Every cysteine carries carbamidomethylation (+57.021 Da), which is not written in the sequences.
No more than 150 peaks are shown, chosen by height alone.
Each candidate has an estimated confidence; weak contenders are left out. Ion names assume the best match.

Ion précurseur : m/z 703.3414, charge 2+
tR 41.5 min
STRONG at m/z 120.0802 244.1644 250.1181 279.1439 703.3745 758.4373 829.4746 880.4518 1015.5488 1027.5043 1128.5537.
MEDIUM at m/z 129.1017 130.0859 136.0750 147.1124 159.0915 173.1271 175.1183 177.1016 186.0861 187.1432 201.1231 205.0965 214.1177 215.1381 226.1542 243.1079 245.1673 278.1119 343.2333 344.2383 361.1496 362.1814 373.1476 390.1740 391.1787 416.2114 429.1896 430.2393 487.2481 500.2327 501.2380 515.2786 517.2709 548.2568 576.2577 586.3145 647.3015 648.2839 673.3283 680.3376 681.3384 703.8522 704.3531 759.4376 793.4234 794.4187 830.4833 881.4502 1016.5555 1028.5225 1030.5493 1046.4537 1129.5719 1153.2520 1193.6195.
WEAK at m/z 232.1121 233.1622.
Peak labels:
y1+: 175.1183
y4+: 430.2393
y5+: 517.2709
y6+: 680.3376
y7+: 793.4234
y8+: 880.4518
y9+: 1027.5043
y10+: 1128.5537
b2+: 278.1119
b3-H2O+: 361.1496
a2+: 250.1181
F immonium: 120.0802
Y immonium: 136.0750
y6+ M+1: 681.3384
y8+ M+1: 881.4502
Top hit: NYTFSIYSPGTR (99%)
PTMs: none
Elemental formula: C64H92N16O20
Calculated mass: 1404.6674 Da
Precursor mass error: +0.6 ppm
Intensity explained: 28%
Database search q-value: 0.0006
Taxon: Caenorhabditis elegans
Precursor neutral mass: 1404.668 Da
Order taken from the database: N1-Y2, P9-T11

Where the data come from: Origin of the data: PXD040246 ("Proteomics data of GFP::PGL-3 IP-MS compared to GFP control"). This one is from Caenorhabditis elegans. Sample conditions: material: embryos; treatment: heat stress (26 °C); extract: GFP-Trap immunoprecipitation. Digestion of the proteins employed trypsin. The fragmentation method was HCD, and the measurements were made on Orbitrap Exploris 480.